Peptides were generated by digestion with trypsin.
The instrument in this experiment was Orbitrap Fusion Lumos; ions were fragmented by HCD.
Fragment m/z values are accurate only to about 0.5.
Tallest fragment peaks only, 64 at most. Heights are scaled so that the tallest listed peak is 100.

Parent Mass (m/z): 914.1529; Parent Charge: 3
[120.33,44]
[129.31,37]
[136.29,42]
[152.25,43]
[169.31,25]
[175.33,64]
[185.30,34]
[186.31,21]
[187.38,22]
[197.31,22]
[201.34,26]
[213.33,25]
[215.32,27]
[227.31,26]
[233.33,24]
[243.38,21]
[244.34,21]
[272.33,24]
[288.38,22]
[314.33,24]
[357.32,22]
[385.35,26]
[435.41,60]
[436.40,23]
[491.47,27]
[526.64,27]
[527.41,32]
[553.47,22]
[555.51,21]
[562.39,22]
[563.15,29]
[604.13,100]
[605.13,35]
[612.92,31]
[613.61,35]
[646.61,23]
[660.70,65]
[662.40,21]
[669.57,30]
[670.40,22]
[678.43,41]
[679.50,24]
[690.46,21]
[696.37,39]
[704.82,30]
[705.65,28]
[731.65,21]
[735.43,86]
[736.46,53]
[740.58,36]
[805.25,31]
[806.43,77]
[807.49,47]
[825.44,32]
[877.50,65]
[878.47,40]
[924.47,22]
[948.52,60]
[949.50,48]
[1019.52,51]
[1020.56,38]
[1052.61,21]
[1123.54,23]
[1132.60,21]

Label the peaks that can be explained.
120.33 (immonium F) | 175.33 (y1) | 185.30 (b2) | 288.38 (y2) | 435.41 (y3) | 436.40 (y3+i) | 491.47 (b11^2) | 562.39 (b13^2) | 612.92 (b14^2) | 669.57 (b15^2) | 678.43 (y6) | 679.50 (y6+i) | 704.82 (b16^2) | 731.65 (b17-H2O^2) | 735.43 (y7) | 736.46 (y7+i) | 740.58 (b17^2) | 805.25 (b18^2) | 806.43 (y8) | 807.49 (y8+i) | 825.44 (b9) | 877.50 (y9) | 878.47 (y9+i) | 924.47 (b10) | 948.52 (y10) | 1019.52 (y11) | 1020.56 (y11+i) | 1052.61 (b12) | 1123.54 (b13) | 1132.60 (y12)

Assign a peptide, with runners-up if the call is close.
ALTGRGPGDVGAATLAAELAAAAGGADFIR
Estimated probability: 99%